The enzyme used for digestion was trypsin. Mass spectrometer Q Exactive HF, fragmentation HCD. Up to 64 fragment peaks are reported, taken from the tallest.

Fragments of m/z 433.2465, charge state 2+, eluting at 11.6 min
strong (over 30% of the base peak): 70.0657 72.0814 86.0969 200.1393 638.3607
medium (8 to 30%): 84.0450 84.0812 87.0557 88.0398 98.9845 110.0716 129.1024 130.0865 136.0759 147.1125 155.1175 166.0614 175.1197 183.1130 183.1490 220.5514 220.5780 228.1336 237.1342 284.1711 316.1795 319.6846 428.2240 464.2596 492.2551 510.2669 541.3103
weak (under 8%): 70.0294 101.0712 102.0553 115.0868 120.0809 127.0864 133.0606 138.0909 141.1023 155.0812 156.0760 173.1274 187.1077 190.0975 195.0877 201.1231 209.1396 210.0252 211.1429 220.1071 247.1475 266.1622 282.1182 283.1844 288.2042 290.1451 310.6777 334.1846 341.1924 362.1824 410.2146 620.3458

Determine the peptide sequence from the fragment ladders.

With m/z 433.2465 and charge 2+, the precursor has a neutral mass of 864.478 Da.

Reading the y ions from the C-terminus, with water plus a proton (19.018) as the start:
y1 147.1125: +128.0947 = K
y2 284.1711: +137.0586 = H
y3 341.1924: +57.0213 = G
y4 428.2240: +87.0316 = S
y5 541.3103: +113.0863 = L/I
y6 638.3607: +97.0504 = P
Step from the last y ion to MH+: 227.13 = possibly A + R, or L/I + N, or Q + V

Result: <gap 227.13>PLSGHK, incomplete where a mass is shown. Mass does not tell L from I, so L stands for either.

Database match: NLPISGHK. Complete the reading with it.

NL accounts for the 227.13 gap (calc. 227.127).
Total: 864.482 Da calculated, 864.478 Da from the precursor.

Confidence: 0.99
Ion assignments: 147.1125 -> y1, 284.1711 -> y2, 341.1924 -> y3, 428.2240 -> y4, 541.3103 -> y5, 638.3607 -> y6, 319.6846 -> y6^2, 228.1336 -> b2, 129.1024 -> y1-H2O, 130.0865 -> y1-NH3, 266.1622 -> y2-H2O, 410.2146 -> y4-H2O, 620.3458 -> y6-H2O, 310.6777 -> y6-H2O^2, 87.0557 -> a1, 200.1393 -> a2, 173.1274 -> IS-CO internal, 183.1130 -> IS-H2O internal, 183.1490 -> LP-CO internal, 195.0877 -> GH internal, 201.1231 -> IS internal, 211.1429 -> LP internal, 282.1182 -> SGH internal, 492.2551 -> PISGH internal, 70.0657 -> immonium P, 84.0812 -> immonium K-NH3, 86.0969 -> immonium L/I, 110.0716 -> immonium H